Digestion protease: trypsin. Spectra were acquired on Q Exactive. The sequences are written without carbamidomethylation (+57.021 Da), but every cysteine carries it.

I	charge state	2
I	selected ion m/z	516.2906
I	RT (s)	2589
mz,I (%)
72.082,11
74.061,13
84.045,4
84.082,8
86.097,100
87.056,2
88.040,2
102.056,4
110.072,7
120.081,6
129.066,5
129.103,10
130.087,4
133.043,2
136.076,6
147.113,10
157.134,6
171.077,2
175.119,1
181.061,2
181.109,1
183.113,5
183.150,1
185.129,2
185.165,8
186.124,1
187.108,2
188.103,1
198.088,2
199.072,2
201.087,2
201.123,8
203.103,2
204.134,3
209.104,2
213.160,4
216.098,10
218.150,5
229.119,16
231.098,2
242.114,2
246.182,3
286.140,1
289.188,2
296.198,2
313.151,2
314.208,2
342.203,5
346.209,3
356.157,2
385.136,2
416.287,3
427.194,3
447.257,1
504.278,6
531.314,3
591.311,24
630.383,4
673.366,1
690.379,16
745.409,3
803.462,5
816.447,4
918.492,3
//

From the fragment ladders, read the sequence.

With a charge of 2+, the precursor at m/z 516.2906 amounts to 1030.567 Da as a neutral molecule.

y series read C-terminus first; origin at water plus a proton (19.018):
y1 147.113: +128.095 = K
y2 218.150: +71.037 = A
y3 289.188: +71.038 = A
y4 346.209: +57.021 = G
y5 447.257: +101.048 = T
y6 504.278: +57.021 = G
y7 591.311: +87.033 = S
y8 690.379: +99.068 = V
y9 803.462: +113.083 = L/I
y10 918.492: +115.030 = D
The last y ion falls 113.08 short of MH+, which corresponds to L/I

b ions: N-terminus first, starting mass one proton (1.007):
b2 229.119: +228.112 = a gap (could be D + L/I, or E + V, or M + P, in either order)
b3 342.203: +113.084 = L/I

The peptide matched here is LDIVSGTGAAK; its mass is calculated as 1030.566 Da. Telling L from I takes more than these masses.

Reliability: 0.99
Annotated peaks:
m/z 72.082: immonium V
m/z 74.061: immonium T
m/z 84.082: immonium K-NH3
m/z 86.097: immonium L/I
m/z 88.040: immonium D
m/z 129.066: int(GA)
m/z 129.103: y1-H2O+
m/z 130.087: y1-NH3+
m/z 147.113: y1+
m/z 185.165: int(IV-CO)
m/z 187.108: int(VS)
m/z 198.088: int(GTG-H2O)
m/z 201.123: a2+
m/z 213.160: int(IV)
m/z 216.098: int(GTG)
m/z 218.150: y2+
m/z 229.119: b2+
m/z 289.188: y3+
m/z 314.208: a3+
m/z 342.203: b3+
m/z 346.209: y4+
m/z 447.257: y5+
m/z 504.278: y6+
m/z 591.311: y7+
m/z 690.379: y8+
m/z 803.462: y9+
m/z 918.492: y10+